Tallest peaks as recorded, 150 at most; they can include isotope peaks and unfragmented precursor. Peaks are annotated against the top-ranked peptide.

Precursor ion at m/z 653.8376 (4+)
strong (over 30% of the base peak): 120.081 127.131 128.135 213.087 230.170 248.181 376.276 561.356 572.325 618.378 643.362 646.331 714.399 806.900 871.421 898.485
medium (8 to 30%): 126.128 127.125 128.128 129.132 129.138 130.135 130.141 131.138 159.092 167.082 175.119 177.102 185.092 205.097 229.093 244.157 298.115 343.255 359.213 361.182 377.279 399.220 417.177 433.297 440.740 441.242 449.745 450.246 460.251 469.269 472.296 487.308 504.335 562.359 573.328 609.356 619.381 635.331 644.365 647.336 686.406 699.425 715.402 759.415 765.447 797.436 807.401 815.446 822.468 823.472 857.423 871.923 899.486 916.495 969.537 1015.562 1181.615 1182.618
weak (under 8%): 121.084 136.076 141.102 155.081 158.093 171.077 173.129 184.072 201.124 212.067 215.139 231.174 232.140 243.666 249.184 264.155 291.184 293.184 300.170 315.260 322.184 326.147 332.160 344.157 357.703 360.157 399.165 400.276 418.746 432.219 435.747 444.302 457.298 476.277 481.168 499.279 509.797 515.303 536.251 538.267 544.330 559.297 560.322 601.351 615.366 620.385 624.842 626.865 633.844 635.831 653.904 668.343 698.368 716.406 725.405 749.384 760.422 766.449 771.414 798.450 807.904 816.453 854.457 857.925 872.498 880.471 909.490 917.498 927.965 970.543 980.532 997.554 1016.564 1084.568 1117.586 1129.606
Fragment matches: 376.276 y1, 504.335 y2, 561.356 y3, 618.378 y4, 765.447 y5, 822.468 y6, 969.537 y7, 1084.568 y8, 1181.615 y9, 343.255 b1, 400.276 b2, 457.298 b3, 572.325 b4, 643.362 b5, 714.399 b6, 815.446 b7, 916.495 b8, 1015.562 b9, 1129.606 b10, 487.308 y2-NH3, 244.157 y2-NH3 2+, 544.330 y3-NH3, 601.351 y4-NH3, 797.436 b7-H2O, 898.485 b8-H2O, 997.554 b9-H2O, 315.260 a1, 615.366 a5, 686.406 a6, 173.129 int(TV-CO), 177.102 int(FG-CO), 185.092 int(PD-CO), 201.124 int(TV), 205.097 int(FG), 213.087 int(PD), 229.093 int(NN), 360.157 int(PDF), 417.177 int(PDFG), 120.081 immonium F, 230.170 tag ion, 126.128 reporter, 127.125 reporter, 127.131 reporter, 128.128 reporter, 128.135 reporter, 129.132 reporter, 129.138 reporter, 130.135 reporter, 130.141 reporter, 131.138 reporter, 121.084 immonium F M+1, 231.174 tag ion M+1, 377.279 y1 M+1, 562.359 y3 M+1, 573.328 b4 M+1, 619.381 y4 M+1, 620.385 y4 M+2, 644.365 b5 M+1, 715.402 b6 M+1, 716.406 b6 M+2, 766.449 y5 M+1, 816.453 b7 M+1, 823.472 y6 M+1, 899.486 b8-H2O M+1, 917.498 b8 M+1, 970.543 y7 M+1, 1016.564 b9 M+1, 1182.618 y9 M+1
Match: (tmt)-IGGDAATTVNNSTPDFGFGGQK(tmt) (firm, 99%)
Modifications: a TMT 6/10/11-plex tag on the N-terminus and a TMT 6/10/11-plex tag on K22
Chemical formula: C108[13C]8H180N28[15N]2O38
Theoretical neutral mass: 2611.3284 Da
Precursor mass error: -2.7 ppm
Explained intensity: 64%
Cleavages seen: 19 of 21
Order not shown by the fragments: N11-T13
Probable co-eluting peptide: (tmt)-LQVEHTVTEEITDVDLVHAQIHVAEGR, 5+, precursor 654.35. Ions: 175.119 y1, 232.140 y2, 361.182 y3, 432.219 y4, 699.425 b4, 909.490 y8, 980.532 y9, 1117.586 y10

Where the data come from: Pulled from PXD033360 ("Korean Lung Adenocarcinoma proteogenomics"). Sample species: Homo sapiens. Experimental condition: material: lung tissue; clinical group: never-smoker lung adenocarcinoma without EGFR or ALK alteration; extract: tryptic peptides, high-pH reversed-phase fraction, global proteome; fraction: 20. Digest: trypsin. Fragmentation was carried out by HCD, with Q Exactive as the instrument.